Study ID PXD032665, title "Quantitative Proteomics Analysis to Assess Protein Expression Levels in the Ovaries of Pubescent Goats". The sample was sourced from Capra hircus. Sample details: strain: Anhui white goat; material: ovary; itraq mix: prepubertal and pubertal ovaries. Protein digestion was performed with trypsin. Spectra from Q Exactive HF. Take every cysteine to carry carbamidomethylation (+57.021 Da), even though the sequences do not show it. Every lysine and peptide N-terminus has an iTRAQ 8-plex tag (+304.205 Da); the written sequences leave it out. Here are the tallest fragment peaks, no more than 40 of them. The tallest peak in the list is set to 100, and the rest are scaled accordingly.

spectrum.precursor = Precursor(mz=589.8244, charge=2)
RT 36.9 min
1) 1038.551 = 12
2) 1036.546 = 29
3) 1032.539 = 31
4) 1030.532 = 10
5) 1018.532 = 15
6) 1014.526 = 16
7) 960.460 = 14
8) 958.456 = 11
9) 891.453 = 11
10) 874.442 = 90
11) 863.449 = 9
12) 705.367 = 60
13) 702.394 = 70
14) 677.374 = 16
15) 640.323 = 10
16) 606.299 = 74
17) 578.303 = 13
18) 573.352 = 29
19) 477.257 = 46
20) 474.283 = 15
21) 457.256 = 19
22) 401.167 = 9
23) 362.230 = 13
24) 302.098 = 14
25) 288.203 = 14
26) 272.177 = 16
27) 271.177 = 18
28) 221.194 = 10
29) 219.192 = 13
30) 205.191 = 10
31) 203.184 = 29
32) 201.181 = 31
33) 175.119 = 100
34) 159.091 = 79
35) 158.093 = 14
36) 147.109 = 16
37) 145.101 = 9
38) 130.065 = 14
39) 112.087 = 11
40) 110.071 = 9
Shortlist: {"GDEVWLR": "very high, 99%"}
Modified residues: only the fixed ones | Elemental formula: C46[13C]7H83N14[15N]O15 | Theoretical neutral mass: 1177.6398 Da | Error: -4.7 ppm | Intensity explained: 58% | Backbone bonds with an ion: 6 of 6 | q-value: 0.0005
Peak assignments:
1) 1038.551 = 12 <unassigned>
2) 1036.546 = 29 <unassigned>
3) 1032.539 = 31 <unassigned>
4) 1030.532 = 10 <unassigned>
5) 1018.532 = 15 <unassigned>
6) 1014.526 = 16 <unassigned>
7) 960.460 = 14 <unassigned>
8) 958.456 = 11 <unassigned>
9) 891.453 = 11 <b5>
10) 874.442 = 90 <unassigned>
11) 863.449 = 9 <unassigned>
12) 705.367 = 60 <b4>
13) 702.394 = 70 <y5>
14) 677.374 = 16 <a4>
15) 640.323 = 10 <unassigned>
16) 606.299 = 74 <b3>
17) 578.303 = 13 <a3>
18) 573.352 = 29 <y4>
19) 477.257 = 46 <b2>
20) 474.283 = 15 <y3>
21) 457.256 = 19 <y3-NH3>
22) 401.167 = 9 <unassigned>
23) 362.230 = 13 <b1>
24) 302.098 = 14 <unassigned>
25) 288.203 = 14 <y2>
26) 272.177 = 16 <unassigned>
27) 271.177 = 18 <y2-NH3>
28) 221.194 = 10 <unassigned>
29) 219.192 = 13 <unassigned>
30) 205.191 = 10 <unassigned>
31) 203.184 = 29 <unassigned>
32) 201.181 = 31 <unassigned>
33) 175.119 = 100 <y1>
34) 159.091 = 79 <imm(W)>
35) 158.093 = 14 <y1-NH3>
36) 147.109 = 16 <unassigned>
37) 145.101 = 9 <unassigned>
38) 130.065 = 14 <unassigned>
39) 112.087 = 11 <imm(R-NH3)>
40) 110.071 = 9 <unassigned>